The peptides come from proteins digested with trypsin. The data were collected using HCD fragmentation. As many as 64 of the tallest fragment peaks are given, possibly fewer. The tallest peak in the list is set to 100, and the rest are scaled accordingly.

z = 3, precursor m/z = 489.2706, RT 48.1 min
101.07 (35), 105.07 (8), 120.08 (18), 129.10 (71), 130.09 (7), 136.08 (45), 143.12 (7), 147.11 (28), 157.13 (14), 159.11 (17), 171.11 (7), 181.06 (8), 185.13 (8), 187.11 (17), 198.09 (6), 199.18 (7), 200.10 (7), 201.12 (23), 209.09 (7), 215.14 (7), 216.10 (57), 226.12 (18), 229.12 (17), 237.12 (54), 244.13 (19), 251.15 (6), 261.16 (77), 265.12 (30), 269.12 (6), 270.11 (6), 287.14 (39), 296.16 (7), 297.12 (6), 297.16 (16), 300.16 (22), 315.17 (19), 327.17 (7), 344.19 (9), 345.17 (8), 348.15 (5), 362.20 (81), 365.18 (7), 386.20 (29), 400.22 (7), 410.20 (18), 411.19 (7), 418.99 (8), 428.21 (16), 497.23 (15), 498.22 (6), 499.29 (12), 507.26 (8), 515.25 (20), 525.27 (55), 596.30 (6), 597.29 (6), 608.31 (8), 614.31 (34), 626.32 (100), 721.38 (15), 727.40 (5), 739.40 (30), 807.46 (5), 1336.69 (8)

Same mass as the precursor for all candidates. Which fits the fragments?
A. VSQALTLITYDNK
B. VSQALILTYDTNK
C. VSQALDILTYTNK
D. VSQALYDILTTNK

It is C, VSQALDILTYTNK. The matched b and y ions number 6 for A, 7 for B, 12 for C and 7 for D.

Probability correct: 99%
Assigned peaks: immonium Q at 101.07 | y1-H2O+ at 129.10 | y1-NH3+ at 130.09 | immonium Y at 136.08 | y1+ at 147.11 | int. AL-CO at 157.13 | a2+ at 159.11 | int. AL at 185.13 | b2+ at 187.11 | int. SQ-H2O at 198.09 | int. QA at 200.10 | int. LD-CO at 201.12 | int. LT at 215.14 | int. SQ at 216.10 | int. LD at 229.12 | int. TY-CO at 237.12 | y2-NH3+ at 244.13 | y2+ at 261.16 | int. TY at 265.12 | int. SQA-H2O at 269.12 | int. SQA at 287.14 | b3-H2O+ at 297.16 | int. ALD at 300.16 | b3+ at 315.17 | y3-H2O+ at 344.19 | y3-NH3+ at 345.17 | y3+ at 362.20 | b4+ at 386.20 | int. SQAL at 400.22 | int. QALD at 428.21 | b5+ at 499.29 | y4-H2O+ at 507.26 | y4+ at 525.27 | b6-H2O+ at 596.30 | b6-NH3+ at 597.29 | y5-H2O+ at 608.31 | b6+ at 614.31 | y5+ at 626.32 | y6-H2O+ at 721.38 | b7+ at 727.40 | y6+ at 739.40